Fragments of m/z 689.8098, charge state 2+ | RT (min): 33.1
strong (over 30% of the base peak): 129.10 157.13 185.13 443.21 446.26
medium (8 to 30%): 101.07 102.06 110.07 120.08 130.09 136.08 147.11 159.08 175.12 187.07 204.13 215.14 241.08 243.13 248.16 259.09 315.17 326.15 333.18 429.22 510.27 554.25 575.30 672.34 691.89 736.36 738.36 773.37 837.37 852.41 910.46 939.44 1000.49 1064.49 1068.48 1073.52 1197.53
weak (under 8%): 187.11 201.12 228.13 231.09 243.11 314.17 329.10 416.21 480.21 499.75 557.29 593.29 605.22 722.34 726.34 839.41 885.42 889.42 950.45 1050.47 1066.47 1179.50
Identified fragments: y(1)+ +K = 147.11; y(3)+ +GE = 333.18; y(4)+ +M(+15.99) = 480.21; y(5)+ +L = 593.29; y(6)+ +E = 722.34; y(7)+ +D = 837.37; y(8)+ +L = 950.45; y(9)+ +N = 1064.49; b(2)+ +DA = 187.07; y(1)-H2O+ = 129.10; y(1)-NH3+ = 130.09; y(3)-H2O+ = 315.17; y(4)-CH4SO+ = 416.21; y(7)-CH4SO+ = 773.37; y(9)-CH4SO+ = 1000.49; a(2)+ = 159.08; imm Q = 101.07; imm E = 102.06
Peptide matches: {"DAQNLDELM(+15.99)GEK": "high"}
Modified residues: oxidation on M9 | Monoisotopic mass: 1377.6082 Da | Mass error: -2.3 ppm | Explained intensity: 26% | Backbone bonds with an ion: 9 of 11 | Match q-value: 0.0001

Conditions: Protease used: trypsin. Analysis was carried out on Q Exactive HF.